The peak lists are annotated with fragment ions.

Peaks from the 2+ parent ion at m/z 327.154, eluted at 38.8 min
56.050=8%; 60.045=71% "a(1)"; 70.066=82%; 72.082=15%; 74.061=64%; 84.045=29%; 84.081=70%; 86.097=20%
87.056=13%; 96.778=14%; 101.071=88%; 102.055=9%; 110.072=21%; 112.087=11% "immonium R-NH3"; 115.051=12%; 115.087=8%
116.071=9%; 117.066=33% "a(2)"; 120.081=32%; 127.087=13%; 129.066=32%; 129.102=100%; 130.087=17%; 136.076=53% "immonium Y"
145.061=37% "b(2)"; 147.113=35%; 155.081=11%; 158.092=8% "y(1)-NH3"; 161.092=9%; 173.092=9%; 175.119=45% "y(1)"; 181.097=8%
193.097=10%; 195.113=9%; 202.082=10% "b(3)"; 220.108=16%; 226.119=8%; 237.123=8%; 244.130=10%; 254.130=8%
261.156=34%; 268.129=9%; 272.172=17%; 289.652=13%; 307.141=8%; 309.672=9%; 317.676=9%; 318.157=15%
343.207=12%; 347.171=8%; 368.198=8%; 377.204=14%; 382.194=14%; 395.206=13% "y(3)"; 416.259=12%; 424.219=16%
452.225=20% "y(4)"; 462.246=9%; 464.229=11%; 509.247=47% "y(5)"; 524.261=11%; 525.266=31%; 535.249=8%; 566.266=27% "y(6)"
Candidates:
* SGGGGYR (confidence 99%)
Modified residues: none
Elemental formula: C26H40N10O10
Share of listed intensity explained: 26%
Bond coverage: 5 of 6
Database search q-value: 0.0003
Observed mass: 652.293 Da

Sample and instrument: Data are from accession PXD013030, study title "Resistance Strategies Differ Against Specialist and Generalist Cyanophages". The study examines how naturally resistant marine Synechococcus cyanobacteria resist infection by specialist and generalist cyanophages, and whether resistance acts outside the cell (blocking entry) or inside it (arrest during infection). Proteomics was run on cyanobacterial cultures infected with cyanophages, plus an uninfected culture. Experimental condition: organism: Synechococcus; treatment: cyanophage infection. Proteolysis: trypsin. Recorded with HCD fragmentation (instrument: Q Exactive).